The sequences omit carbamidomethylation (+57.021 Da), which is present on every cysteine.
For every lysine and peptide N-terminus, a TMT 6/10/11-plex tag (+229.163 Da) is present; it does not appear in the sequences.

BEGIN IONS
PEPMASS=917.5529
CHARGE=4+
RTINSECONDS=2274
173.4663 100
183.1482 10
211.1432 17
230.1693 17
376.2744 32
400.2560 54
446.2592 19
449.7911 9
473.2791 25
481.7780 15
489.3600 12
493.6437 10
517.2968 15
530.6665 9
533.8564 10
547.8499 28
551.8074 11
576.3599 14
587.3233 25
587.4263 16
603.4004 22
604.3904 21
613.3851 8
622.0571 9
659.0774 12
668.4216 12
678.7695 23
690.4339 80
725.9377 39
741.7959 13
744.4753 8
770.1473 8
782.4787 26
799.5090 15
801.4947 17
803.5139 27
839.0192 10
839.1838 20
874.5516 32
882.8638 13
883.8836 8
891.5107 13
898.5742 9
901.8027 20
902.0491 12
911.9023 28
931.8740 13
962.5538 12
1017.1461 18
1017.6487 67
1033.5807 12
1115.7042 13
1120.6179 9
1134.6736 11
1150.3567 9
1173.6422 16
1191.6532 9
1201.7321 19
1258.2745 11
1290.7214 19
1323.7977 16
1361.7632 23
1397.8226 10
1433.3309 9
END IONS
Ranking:
#1 KPDVPVLQDLLKPVGDLMM[+15.9949]AISNIK [75%]
#2 KPDVPVLQDLLKPVGDLM[+15.9949]MAISNIK [10%]
Explained peaks, taking the likeliest candidate:
230.1693: intact tag
376.2744: y1
400.2560: b3^2
449.7911: b4^2
489.3600: y2
547.8499: b6^2
587.4263: b1
603.4004: y3
604.3904: b7^2
668.4216: b8^2
678.7695: b12^3
690.4339: y4
725.9377: b9^2
782.4787: b10^2
799.5090: b3
801.4947: b16^3
803.5139: y5
839.0192: b11^2
839.1838: b17^3
874.5516: y6
882.8638: b18^3
891.5107: y20^3
898.5742: b4
931.8740: b19^3
1017.6487: b12^2
1115.7042: b14^2
1201.7321: b16^2
1258.2745: b17^2
1323.7977: b18^2

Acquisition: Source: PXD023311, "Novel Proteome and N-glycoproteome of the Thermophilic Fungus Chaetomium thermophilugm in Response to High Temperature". The biological material was derived from Thermochaetoides thermophila. Recorded for this sample: strain: CGMCC 3.17990; material: mycelium; medium: CCM medium; time: 3 days growth; temperature: 30, 50 and 55 °C mixed in one TMT set; fraction: 18. Enzyme: trypsin. Fragmentation by HCD; spectra measured on Q Exactive Plus.